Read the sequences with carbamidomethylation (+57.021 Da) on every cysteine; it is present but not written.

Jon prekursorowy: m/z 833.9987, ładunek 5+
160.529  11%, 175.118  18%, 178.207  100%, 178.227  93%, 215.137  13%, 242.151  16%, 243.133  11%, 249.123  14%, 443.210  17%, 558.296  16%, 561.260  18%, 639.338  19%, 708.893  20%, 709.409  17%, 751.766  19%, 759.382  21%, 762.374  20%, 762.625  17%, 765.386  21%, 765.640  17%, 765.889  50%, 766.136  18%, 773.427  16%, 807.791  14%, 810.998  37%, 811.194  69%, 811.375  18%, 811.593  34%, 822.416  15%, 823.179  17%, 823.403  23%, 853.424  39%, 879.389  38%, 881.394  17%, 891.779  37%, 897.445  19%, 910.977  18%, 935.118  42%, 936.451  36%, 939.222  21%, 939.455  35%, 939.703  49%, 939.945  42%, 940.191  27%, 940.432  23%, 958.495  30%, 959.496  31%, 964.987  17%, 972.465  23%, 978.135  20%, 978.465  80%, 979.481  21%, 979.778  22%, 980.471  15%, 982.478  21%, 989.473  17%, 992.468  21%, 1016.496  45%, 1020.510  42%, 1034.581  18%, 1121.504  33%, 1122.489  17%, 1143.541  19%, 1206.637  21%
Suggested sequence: DPTVHDDVLELEMDELNRHECMAPLTALVK(+114.04)HMHR
How sure: 90%
Formula: C175H281N53O57S4
Theoretical neutral mass: 4164.9602 Da
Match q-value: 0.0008
From protein: DNA-dependent protein kinase catalytic subunit (PRKDC, P78527)
Protein's organism: Homo sapiens
Stretches of unproven order: P2-V8, M13-A23, P24-L25, T26-A27, L28-V29, K30-H31, M32-H33
Marked peaks: y1 at 175.118, y3 at 443.210, b10++ at 561.260, y11++ at 708.893, y33^5 at 810.998, y33^5 M+1 at 811.194, y5 at 822.416, b8 at 879.389, y22+++ at 935.118, y23+++ at 978.135, b9 at 992.468, y7 at 1034.581, b10 at 1121.504, y9 at 1206.637

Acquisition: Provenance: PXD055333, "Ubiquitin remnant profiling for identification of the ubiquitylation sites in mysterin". In terms of species, the sample is from Homo sapiens. The enzyme used for digestion was trypsin. Acquisition: HCD on Orbitrap Fusion Lumos.